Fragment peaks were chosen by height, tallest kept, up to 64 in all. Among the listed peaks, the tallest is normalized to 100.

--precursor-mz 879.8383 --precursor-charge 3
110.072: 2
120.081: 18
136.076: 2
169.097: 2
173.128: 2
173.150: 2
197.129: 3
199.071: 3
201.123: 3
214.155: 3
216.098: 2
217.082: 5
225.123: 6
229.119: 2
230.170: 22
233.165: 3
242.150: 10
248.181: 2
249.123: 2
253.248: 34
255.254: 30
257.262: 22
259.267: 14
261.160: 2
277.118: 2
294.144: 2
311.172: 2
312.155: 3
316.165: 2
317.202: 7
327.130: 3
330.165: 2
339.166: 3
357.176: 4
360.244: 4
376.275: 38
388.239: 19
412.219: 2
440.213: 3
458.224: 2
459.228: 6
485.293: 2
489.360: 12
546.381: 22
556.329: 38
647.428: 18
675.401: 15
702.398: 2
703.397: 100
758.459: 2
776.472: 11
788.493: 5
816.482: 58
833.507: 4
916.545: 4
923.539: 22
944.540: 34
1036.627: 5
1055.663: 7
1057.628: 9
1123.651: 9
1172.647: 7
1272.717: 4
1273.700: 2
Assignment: [TMT6plex]-SAPAFIQLDTQLSIFETGIK[TMT6plex]
Chance of being right: 99%
Other candidates: none close
PTMs: a TMT 6/10/11-plex tag on the N-terminus and a TMT 6/10/11-plex tag on K20
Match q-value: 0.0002
Source protein: ATP synthase subunit beta, chloroplastic (atpB, P05037)
Protein positions: 135-154
Peak annotations:
120.081	immonium F
169.097	internal AP
173.128	internal LS-CO
199.071	internal DT-H2O
201.123	internal LS
214.155	internal IQ-CO
217.082	internal DT
229.119	internal LD
230.170	whole tag
233.165	internal FI-CO
242.150	internal IQ
249.123	internal FE-CO
261.160	internal FI
277.118	internal FE
312.155	internal LDT-H2O
316.165	internal PAF
317.202	b1
330.165	internal LDT
357.176	internal QLD
360.244	a2
376.275	y1
388.239	b2
458.224	internal QLDT
485.293	b3
489.360	y2
546.381	y3
556.329	b4
647.428	y4
675.401	a5
703.397	b5
758.459	y5-H2O
776.472	y5
816.482	b6
916.545	a7
923.539	y6
944.540	b7
1036.627	y7
1057.628	b8
1123.651	y8
1172.647	b9
1273.700	b10

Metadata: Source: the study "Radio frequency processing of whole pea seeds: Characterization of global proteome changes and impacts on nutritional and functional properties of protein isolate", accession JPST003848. The sample originates from Lathyrus oleraceus subsp. oleraceus. The sample: material: seed protein isolate. The protein sample was treated with trypsin for digestion. Instrument of acquisition: Q Exactive.